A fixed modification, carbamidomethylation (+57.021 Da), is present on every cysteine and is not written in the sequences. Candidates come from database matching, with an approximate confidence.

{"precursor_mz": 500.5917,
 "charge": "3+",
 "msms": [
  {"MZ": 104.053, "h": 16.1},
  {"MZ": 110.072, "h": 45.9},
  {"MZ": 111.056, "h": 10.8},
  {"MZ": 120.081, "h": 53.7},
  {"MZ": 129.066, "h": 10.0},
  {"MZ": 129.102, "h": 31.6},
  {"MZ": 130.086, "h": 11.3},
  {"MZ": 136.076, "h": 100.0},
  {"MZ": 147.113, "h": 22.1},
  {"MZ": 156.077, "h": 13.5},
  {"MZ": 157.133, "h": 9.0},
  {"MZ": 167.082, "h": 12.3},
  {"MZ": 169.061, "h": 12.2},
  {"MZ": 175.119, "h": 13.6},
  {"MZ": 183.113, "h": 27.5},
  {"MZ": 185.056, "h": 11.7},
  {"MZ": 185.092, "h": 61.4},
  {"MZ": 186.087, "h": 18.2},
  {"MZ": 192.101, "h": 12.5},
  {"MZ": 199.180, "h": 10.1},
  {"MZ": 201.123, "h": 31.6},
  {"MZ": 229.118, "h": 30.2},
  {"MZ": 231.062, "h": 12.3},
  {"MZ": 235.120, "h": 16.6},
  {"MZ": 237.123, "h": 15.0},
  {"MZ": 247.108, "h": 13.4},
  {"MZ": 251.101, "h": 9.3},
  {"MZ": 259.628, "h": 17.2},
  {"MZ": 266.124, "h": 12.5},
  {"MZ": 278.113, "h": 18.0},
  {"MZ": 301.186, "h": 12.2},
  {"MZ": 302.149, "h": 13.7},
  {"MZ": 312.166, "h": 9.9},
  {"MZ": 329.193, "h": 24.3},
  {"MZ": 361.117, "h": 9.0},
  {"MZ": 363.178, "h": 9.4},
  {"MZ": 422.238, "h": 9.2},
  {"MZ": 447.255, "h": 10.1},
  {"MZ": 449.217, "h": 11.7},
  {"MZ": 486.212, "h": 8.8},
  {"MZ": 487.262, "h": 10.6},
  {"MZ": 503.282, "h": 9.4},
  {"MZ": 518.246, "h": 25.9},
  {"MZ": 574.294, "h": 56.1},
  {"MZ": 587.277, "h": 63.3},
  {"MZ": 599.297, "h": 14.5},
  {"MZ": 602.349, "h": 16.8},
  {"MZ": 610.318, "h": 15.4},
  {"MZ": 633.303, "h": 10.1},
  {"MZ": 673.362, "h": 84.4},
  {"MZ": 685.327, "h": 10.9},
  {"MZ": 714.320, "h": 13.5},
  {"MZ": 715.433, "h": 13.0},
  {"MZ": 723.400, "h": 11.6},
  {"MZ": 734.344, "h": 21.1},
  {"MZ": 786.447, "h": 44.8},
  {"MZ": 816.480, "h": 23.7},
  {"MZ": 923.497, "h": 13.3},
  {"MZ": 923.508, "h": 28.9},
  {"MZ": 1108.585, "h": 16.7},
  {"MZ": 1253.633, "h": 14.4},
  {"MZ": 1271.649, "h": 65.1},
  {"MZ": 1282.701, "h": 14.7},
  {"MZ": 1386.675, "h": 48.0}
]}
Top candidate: LDYGQHIVSGTPGR
How sure: 0.99
Modifications: none
Formula: C65H102N20O21
Share of listed intensity explained: 48%
Cleavages seen: 10 of 13
Source protein: RNA helicase (NEMVEDRAFT_v1g236387, A7RIU5)
Taxon: Nematostella vectensis
Measured neutral mass: 1498.753 Da
Labelled peaks: 110.072 is immonium H, 136.076 is immonium Y, 175.119 is y1, 186.087 is int. GQ, 201.123 is a2, 229.118 is b2, 266.124 is int. QH, 312.166 is y3-NH3, 329.193 is y3, 486.212 is int. YGQH, 487.262 is y5, 574.294 is y6, 673.362 is y7, 685.327 is y13-NH3++, 714.320 is b6, 786.447 is y8, 923.508 is y9, 1108.585 is y11, 1253.633 is y12-H2O, 1271.649 is y12, 1386.675 is y13

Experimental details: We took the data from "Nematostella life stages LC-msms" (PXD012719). The sample is from Nematostella vectensis. Digestion of the proteins employed trypsin. The mass spectrometer was Q Exactive. Note that fragments of known charge are reported as if singly charged.